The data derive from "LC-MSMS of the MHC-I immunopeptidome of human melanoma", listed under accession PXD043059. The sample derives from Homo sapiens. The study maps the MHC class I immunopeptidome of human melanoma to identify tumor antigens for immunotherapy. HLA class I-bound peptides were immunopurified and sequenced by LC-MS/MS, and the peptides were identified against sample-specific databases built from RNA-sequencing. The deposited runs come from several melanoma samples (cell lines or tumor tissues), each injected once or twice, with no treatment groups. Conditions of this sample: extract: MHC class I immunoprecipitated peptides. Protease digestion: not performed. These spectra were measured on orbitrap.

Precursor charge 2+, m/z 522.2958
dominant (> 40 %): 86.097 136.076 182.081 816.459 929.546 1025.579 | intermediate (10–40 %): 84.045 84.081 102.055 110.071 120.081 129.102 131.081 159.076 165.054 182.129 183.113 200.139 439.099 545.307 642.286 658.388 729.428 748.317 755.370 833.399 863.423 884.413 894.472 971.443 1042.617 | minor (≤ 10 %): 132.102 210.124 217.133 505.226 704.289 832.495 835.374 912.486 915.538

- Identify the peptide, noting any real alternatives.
    QVSALRQEL 0.99

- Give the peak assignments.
  imm E-H2O = 84.045; imm L/I = 86.097; imm E = 102.055; y1+ = 132.102; a2+ = 200.139; b2-H2O+ = 210.124; y4+ = 545.307; y5+ = 658.388; y6+ = 729.428; y7+ = 816.459; b8-H2O+ = 894.472; b8+ = 912.486; y8+ = 915.538